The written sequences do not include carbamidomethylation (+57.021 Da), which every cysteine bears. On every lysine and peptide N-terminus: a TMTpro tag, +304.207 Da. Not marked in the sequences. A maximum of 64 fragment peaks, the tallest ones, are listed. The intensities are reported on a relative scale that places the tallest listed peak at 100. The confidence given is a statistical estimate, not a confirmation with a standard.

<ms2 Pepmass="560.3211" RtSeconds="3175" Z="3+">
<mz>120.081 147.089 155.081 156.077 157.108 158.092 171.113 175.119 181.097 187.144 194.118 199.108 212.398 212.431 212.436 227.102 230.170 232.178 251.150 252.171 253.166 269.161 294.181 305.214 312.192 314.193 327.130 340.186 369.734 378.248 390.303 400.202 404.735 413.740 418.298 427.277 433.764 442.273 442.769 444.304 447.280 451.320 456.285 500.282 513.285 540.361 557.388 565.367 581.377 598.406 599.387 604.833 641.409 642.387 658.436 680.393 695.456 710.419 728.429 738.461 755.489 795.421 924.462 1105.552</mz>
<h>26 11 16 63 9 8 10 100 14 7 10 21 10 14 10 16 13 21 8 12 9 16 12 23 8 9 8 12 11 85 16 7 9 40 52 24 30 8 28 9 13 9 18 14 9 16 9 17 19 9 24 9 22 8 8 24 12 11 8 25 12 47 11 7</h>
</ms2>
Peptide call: LFDDEPTIIRR
Reliability: very strong, 99%
Next best: -
PTMs: only the fixed ones
Chemical formula: C69[13C]7H124N18[15N]2O22
Calculated monoisotopic mass: 1677.9375 Da
Precursor mass error: +2.4 ppm
Share of listed intensity explained: 63%
Source protein: UMP-CMP kinase 2, mitochondrial (Cmpk2, D3ZC63)
Residues: 294-304
Species: Rattus norvegicus
Order taken from the database: I9-R10
Fragment matches:
175.12	y1 +R
444.30	y3 +IR
557.39	y4 +I
658.44	y5 +T
755.49	y6 +P
378.25	y6^2
442.77	y7^2 +E
500.28	y8^2 +D
418.30	b1 +L
565.37	b2 +F
680.39	b3 +D
795.42	b4 +D
924.46	b5 +E
157.11	y1-H2O
158.09	y1-NH3
314.19	y2-NH3
427.28	y3-NH3
540.36	y4-NH3
641.41	y5-NH3
738.46	y6-NH3
369.73	y6-NH3^2
433.76	y7-H2O^2
390.30	a1
171.11	PT-CO internal
181.10	PT-H2O internal
199.11	PT internal
227.10	EP internal
294.18	PTI-H2O internal
312.19	PTI internal
581.38	PTIIR internal
120.08	imm F
305.21	tag ion

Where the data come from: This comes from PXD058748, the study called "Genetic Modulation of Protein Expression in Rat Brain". This sample is of Rattus norvegicus origin. Digestion: trypsin. Spectra were recorded on Orbitrap Fusion using HCD fragmentation.